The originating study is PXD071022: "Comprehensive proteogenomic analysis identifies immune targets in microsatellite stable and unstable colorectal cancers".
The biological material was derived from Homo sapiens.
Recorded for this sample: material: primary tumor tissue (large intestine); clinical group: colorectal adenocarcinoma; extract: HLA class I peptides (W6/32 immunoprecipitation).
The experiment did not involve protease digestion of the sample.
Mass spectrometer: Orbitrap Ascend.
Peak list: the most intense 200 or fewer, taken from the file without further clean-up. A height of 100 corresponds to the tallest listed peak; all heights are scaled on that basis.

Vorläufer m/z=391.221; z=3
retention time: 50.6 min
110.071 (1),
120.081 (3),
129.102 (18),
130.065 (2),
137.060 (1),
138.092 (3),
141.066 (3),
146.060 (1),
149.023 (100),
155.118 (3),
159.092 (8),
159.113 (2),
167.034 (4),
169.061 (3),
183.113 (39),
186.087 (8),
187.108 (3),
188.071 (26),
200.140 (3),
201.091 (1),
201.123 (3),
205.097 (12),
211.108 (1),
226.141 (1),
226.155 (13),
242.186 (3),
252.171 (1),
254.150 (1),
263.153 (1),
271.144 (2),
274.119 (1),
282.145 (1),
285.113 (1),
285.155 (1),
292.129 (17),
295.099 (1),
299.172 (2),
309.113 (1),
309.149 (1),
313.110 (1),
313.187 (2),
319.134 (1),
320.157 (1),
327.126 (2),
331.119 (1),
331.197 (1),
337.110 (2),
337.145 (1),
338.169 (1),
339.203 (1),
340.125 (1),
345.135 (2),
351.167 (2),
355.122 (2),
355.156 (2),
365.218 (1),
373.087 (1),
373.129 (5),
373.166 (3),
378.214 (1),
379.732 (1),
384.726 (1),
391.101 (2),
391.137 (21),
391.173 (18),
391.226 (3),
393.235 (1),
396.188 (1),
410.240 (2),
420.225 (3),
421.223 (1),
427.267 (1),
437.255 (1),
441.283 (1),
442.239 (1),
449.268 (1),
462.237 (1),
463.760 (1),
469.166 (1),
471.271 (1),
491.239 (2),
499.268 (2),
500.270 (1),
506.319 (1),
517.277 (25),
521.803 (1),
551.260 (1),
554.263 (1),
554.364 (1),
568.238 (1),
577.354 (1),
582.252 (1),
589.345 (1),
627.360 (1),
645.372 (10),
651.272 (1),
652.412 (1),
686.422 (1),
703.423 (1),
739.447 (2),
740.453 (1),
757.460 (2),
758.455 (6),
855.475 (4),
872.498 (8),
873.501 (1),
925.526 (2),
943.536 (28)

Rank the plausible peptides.
1) EVANLKPKSW (prob. 99%)

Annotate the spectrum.
y8 (943.536), y4 (517.277), y2 (292.129), y1 (205.097), y5 (645.372), y7 (872.498), immonium W (159.092), y6 (758.455), y7-NH3 (855.475), a2 (201.123), y3 (420.225), y4-H2O (499.268), internal-PKS (313.187), y8-H2O (925.526), internal-ANL (299.172), y5-H2O (627.360), y6++ (379.732), y2-H2O (274.119), b2-H2O (211.108), internal-VAN (285.155), b3-H2O (282.145), y9++ (521.803), b4-H2O (396.188), internal-KPKS (441.283), internal-ANLK (427.267), y8-NH3++ (463.760), y7 isotope (873.501), y4-H2O isotope (500.270)

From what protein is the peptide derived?
Transcription elongation factor SPT5 (SUPT5H, O00267), residues 269 to 278.

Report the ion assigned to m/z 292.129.
m/z 292.129 is identified as y2, representing the last 2 residues (SW), charge 1+.

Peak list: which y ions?
y1, y2, y3, y4, y5, y6, y7, y8 and y9.